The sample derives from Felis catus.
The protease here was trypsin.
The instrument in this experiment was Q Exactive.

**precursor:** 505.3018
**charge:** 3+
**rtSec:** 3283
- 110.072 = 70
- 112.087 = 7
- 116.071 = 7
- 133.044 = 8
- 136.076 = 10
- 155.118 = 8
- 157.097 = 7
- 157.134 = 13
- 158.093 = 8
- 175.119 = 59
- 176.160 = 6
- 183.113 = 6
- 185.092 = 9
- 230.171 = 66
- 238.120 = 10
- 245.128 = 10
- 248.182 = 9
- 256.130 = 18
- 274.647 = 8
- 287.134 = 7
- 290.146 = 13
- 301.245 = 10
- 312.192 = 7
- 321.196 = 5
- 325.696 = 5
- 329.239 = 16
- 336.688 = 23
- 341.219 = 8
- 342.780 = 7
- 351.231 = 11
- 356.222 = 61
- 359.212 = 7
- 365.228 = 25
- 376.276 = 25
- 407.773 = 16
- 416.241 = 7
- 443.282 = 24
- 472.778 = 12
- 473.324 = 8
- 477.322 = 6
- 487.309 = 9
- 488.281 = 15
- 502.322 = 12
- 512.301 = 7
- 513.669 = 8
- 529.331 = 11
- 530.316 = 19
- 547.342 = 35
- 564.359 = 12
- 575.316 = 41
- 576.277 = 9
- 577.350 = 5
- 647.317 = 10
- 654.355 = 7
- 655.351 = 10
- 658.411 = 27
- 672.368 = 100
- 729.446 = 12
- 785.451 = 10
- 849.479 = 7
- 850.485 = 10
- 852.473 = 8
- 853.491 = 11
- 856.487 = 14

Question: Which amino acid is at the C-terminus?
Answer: Arginine [R].

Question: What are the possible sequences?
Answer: VNSK[+229.1629]ALPSAIER
Conf.: 99%

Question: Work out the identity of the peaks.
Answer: 672.368: y6, 230.171: whole tag, 356.222: b5-H2O^2, 175.119: y1, 575.316: y5, 658.411: b4, 365.228: b5^2, 336.688: y6^2, 256.130: internal-PSA, 488.281: y4, 856.487: y8, 729.446: b5, 238.120: internal-PSA-H2O, 785.451: y7, 185.092: internal-PS, 158.093: y1-NH3, 157.097: internal-PS-CO, 112.087: immonium R-NH3, 287.134: y2-NH3, 654.355: y6-H2O, 321.196: b4-NH3^2

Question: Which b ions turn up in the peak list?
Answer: b4 and b5.

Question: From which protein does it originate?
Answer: Ig-like domain-containing protein (A0ABI7Y1N6), residues 259 to 270 (not unique: other genes encoding it, 4).

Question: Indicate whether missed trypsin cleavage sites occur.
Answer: The peptide has 1, after K4.